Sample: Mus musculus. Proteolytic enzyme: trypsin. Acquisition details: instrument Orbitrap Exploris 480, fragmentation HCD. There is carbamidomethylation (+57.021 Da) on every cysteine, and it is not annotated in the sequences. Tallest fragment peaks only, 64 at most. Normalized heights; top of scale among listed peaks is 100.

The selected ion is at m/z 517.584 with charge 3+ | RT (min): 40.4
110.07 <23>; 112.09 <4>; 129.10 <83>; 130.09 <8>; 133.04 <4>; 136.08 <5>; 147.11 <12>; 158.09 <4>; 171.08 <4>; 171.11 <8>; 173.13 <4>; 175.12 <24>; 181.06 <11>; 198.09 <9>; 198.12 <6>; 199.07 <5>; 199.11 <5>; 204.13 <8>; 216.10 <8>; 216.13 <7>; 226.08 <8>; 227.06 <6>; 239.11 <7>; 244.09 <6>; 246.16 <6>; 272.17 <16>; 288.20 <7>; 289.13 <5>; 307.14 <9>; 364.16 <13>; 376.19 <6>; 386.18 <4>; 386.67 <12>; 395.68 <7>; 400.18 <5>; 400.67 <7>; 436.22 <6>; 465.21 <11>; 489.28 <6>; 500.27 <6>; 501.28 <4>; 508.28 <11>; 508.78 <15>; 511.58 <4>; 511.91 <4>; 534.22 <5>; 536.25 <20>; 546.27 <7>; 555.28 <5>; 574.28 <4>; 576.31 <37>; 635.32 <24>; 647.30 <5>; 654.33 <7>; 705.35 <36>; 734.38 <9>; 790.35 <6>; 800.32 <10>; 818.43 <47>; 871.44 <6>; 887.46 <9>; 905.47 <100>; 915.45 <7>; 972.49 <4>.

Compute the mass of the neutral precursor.
1549.730 Da; that is (m/z − 1.00728) times 3.

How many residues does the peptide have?
Length: 14 residues.

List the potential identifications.
QDPTHTHVVATCGK
Probability: 0.99

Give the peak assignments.
110.07 imm. H
129.10 y1-H2O
130.09 y1-NH3
133.04 imm. C(cam)
147.11 y1
204.13 y2
216.10 a2
226.08 b2-H2O
227.06 b2-NH3
244.09 b2
364.16 y3
400.18 b7-H2O^2+
400.67 b7-NH3^2+
465.21 y4
511.58 parent-H2O^3+
511.91 parent-NH3^3+
536.25 y5
546.27 y10-H2O^2+
555.28 y10^2+
635.32 y6
654.33 y12^2+
734.38 y7
871.44 y8
972.49 y9
Probably mixed in: KSLESINSR (2+, m/z 517.29): y1 175.12, b2 216.13, y3 376.19, y4 489.28, y5 576.31, y6 705.35, y7 818.43, y8 905.47